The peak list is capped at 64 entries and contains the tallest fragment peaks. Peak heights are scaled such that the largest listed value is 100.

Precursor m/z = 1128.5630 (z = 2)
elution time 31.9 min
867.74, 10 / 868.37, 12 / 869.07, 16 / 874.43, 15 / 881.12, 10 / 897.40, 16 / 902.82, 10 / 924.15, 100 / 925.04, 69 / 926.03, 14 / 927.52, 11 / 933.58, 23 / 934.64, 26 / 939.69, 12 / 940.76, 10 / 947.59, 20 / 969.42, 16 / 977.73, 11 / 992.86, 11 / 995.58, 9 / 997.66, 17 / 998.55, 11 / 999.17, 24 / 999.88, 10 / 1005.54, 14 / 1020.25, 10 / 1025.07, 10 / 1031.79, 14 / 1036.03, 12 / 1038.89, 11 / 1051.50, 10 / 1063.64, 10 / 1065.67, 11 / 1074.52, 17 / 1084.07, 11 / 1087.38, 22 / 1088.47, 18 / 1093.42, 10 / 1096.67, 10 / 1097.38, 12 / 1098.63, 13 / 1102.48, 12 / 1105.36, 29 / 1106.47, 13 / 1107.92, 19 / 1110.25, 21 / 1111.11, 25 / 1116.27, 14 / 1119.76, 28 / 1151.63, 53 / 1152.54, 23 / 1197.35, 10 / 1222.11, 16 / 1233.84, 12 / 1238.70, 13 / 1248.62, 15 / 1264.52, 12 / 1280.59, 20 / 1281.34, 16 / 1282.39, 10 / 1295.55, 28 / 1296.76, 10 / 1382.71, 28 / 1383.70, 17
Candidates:
#1 VFDNTC(cam)HSGSPGGNQALLLLR	0.90
Modifications: carbamidomethylation on C6; Calculated mass: 2255.1117 Da; Explained intensity: 24%; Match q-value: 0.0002; Protein: Leucine-rich PPR motif-containing protein, mitochondrial (LRPPRC, F6YN63); Species: Equus caballus; Observed mass: 2255.111 Da; Order not shown by the fragments: V1-H7, S8-G9, P11-G12, G13-R21
Peak annotations:
m/z 1151.63: y11
m/z 1105.36: b10
m/z 1382.71: y14
m/z 1119.76: p-H2O²⁺
m/z 1152.54: y11 13C
m/z 1087.38: b10-H2O
m/z 1088.47: b10-H2O 13C
m/z 1383.70: y14 13C
m/z 997.66: y9
m/z 1238.70: y12
m/z 1106.47: b10 13C
m/z 998.55: y9 13C

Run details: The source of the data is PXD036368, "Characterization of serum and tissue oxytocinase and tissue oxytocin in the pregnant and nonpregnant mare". In terms of species, the sample is from Equus caballus. Digested with trypsin. Analysis was carried out on Orbitrap Fusion. The fragment scans are low resolution (about ±0.5 m/z).